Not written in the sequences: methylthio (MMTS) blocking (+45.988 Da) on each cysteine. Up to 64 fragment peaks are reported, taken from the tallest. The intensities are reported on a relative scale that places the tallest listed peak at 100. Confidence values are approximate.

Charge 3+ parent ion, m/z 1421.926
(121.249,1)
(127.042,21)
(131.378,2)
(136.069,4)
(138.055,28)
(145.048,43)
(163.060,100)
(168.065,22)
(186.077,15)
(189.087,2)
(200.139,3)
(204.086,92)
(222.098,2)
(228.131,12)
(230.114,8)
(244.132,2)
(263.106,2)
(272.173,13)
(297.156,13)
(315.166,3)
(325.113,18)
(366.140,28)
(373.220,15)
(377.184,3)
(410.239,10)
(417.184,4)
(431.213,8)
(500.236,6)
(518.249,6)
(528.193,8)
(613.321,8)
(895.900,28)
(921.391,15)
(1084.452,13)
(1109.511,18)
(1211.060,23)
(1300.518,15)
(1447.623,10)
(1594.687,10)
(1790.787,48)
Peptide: NLSIPVFFSEYGCNEVTPR, glycosylated (about 2044 Da of glycan, composition uncertain), taking the precursor as the M+2 isotope peak (probable)
Peak annotations: [(138.055, "HexNAc fragment oxonium"), (168.065, "HexNAc-2H2O oxonium"), (186.077, "HexNAc-H2O oxonium"), (200.139, "a(2)"), (204.086, "HexNAc oxonium"), (228.131, "b(2)"), (272.173, "y(2)"), (297.156, "b(3)-H2O"), (315.166, "b(3)"), (366.140, "HexHexNAc oxonium"), (373.220, "y(3)"), (410.239, "b(4)-H2O"), (528.193, "Hex2HexNAc oxonium"), (895.900, "y(15)++"), (921.391, "y(8)"), (1084.452, "y(9)"), (1109.511, "Y0++"), (1211.060, "Y1++"), (1300.518, "y(11)"), (1447.623, "y(12)"), (1594.687, "y(13)"), (1790.787, "y(15)")]

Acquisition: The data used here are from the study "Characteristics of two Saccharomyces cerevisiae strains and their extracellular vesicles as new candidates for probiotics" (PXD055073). Source organism: Saccharomyces cerevisiae. Sample details: material: extracellular vesicles. Digestion was done with trypsin. Analysis was carried out on Q Exactive.